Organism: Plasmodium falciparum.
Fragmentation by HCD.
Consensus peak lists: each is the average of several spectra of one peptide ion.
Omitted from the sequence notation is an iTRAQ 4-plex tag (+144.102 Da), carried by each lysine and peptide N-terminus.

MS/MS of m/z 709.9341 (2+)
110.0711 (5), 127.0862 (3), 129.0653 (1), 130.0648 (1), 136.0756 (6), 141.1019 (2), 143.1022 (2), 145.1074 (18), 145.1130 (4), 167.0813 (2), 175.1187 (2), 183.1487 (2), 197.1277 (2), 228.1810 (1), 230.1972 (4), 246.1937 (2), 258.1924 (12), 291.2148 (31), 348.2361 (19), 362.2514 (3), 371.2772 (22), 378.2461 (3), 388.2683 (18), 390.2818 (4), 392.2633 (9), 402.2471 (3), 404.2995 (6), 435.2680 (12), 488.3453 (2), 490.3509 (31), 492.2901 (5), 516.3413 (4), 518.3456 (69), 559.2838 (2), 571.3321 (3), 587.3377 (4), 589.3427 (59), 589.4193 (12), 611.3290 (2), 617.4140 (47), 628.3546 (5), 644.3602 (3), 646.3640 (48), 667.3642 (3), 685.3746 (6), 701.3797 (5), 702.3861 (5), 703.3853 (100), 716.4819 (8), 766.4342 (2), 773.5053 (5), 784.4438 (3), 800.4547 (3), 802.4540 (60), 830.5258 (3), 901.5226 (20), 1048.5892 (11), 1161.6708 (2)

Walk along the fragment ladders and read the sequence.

The precursor appears at m/z 709.9341 with charge 2+; its neutral mass is 1417.854 Da.

y fragments, read from the C-terminus, starting with one water and one proton (19.018):
y1 291.2148: +272.1970 = K(+144.10)
y2 348.2361: +57.0213 = G
y3 435.2680: +87.0319 = S
y4 492.2901: +57.0221 = G
y5 589.3427: +97.0526 = P
y6 646.3640: +57.0213 = G
y7 703.3853: +57.0213 = G
y8 802.4540: +99.0687 = V
y9 901.5226: +99.0686 = V
y10 1048.5892: +147.0666 = F
y11 1161.6708: +113.0816 = L/I
Gap from the last y ion to MH+: 257.19 = L/I with the terminal +144.10

From a start of one proton (1.007), the b ions read from the N-terminal end:
b1 258.1924: +257.1851 = L/I with the terminal +144.10
b2 371.2772: +113.0848 = L/I
b3 518.3456: +147.0684 = F
b4 617.4140: +99.0684 = V
b5 716.4819: +99.0679 = V
b6 773.5053: +57.0234 = G
b7 830.5258: +57.0205 = G

The matched peptide is IIFVVGGPGSGK, calculated mass 1417.854 Da. Note that the steps do not separate L from I.

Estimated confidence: very high, 99%
Annotated peaks: 703.3853 is y7, 518.3456 is b3, 802.4540 is y8, 589.3427 is y5, 646.3640 is y6, 617.4140 is b4, 291.2148 is y1, 490.3509 is a3, 371.2772 is b2, 901.5226 is y9, 348.2361 is y2, 145.1074 is cleaved tag, 435.2680 is y3, 258.1924 is b1, 589.4193 is a4, 1048.5892 is y10, 716.4819 is b5, 685.3746 is y7-H2O, 492.2901 is y4, 628.3546 is y6-H2O, 773.5053 is b6, 230.1972 is a1, 784.4438 is y8-H2O, 571.3321 is y5-H2O, 830.5258 is b7, 1161.6708 is y11